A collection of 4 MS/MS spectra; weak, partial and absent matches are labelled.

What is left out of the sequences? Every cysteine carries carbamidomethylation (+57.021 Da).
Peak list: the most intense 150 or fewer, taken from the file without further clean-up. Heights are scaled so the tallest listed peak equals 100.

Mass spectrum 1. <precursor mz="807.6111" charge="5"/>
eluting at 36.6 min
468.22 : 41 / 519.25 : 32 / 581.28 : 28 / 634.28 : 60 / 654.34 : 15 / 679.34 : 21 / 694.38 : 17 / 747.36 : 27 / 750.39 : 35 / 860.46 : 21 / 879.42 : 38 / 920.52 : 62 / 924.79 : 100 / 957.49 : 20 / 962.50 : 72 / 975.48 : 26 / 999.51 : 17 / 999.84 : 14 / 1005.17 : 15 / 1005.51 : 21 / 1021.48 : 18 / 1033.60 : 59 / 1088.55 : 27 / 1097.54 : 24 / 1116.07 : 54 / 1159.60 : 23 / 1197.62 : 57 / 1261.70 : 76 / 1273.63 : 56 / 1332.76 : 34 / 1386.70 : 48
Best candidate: YTDESLVAAAQLSYQYISDRFLPDKAIDLIDEAGSR (very likely)
Peak assignments:
ion	m/z
y24 3+	924.79
y25 3+	962.50
y6	634.28
y21 2+	1197.62
y20 2+	1116.07
y24 2+	1386.70
b8	879.42
y14 2+	750.39
y5	519.25
y7	747.36
y10	1088.55
y9	975.48
y11	1159.60
y8	860.46
y26 3+ isotope	1005.51
b10	1021.48
y26 3+	1005.17

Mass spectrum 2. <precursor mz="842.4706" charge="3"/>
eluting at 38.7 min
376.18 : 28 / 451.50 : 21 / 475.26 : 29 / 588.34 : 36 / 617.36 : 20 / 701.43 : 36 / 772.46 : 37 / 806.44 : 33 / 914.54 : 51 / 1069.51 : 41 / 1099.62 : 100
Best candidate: VLSGESGAIADSLILNAAAALLVSNR (toss-up)
Peak assignments:
ion	m/z
y11	1099.62
y9	914.54
b12-H2O	1069.51
y7	772.46
y5	588.34
y6	701.43
y4	475.26

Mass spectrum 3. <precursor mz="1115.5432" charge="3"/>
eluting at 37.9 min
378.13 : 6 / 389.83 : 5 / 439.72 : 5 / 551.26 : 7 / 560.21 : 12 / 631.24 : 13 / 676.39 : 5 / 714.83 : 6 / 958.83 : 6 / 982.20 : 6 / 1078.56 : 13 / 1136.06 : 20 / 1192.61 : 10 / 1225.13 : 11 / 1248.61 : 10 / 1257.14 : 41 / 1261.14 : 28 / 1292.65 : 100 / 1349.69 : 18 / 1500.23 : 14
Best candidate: QAFDDAIAELDSLNEESYKDSTLIM[Oxidation]QLLR (toss-up)
Peak assignments:
ion	m/z
y22 2+	1292.65
y21 2+	1257.14
y19 2+	1136.06
b6-NH3	631.24
y18 2+	1078.56
b5-NH3	560.21
y21-CH4SO 2+	1225.13
y20 2+	1192.61
y21-NH3 2+	1248.61
internal FDD	378.13
y5	676.39

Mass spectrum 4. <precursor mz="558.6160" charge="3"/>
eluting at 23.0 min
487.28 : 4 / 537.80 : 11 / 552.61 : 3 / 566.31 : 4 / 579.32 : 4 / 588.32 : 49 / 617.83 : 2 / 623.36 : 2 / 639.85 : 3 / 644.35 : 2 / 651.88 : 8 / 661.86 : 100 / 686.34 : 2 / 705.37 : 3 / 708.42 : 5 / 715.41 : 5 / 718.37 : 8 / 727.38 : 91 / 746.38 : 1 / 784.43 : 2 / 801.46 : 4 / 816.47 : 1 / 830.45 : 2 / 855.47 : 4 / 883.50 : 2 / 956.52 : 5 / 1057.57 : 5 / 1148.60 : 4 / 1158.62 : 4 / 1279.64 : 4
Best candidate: GYMFTTTAEREIVR (very likely)
Peak assignments:
ion	m/z
y11 2+	661.86
y12 2+	727.38
y10 2+	588.32
y9 2+	537.80
y12-H2O 2+	718.37
y9-NH3	1057.57
y8-NH3	956.52
y10-NH3	1158.62
y7-NH3	855.47
y10-H2O 2+	579.32
y6	801.46
y8 2+	487.28
precursor-H2O 3+	552.61
y6-NH3	784.43

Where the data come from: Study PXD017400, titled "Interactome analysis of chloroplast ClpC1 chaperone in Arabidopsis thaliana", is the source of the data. Taxonomy: Arabidopsis thaliana. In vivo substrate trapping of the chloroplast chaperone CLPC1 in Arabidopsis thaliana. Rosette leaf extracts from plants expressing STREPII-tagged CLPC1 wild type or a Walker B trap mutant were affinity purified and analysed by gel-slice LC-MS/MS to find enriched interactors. Strep-Tactin XT affinity purification, SDS-PAGE, 6 gel slices per lane, in-gel trypsin digestion, nanoLC C18 100 min gradient, Q Exactive data-dependent MS/MS. The peptides come from proteins digested with trypsin. These spectra were measured on Q Exactive.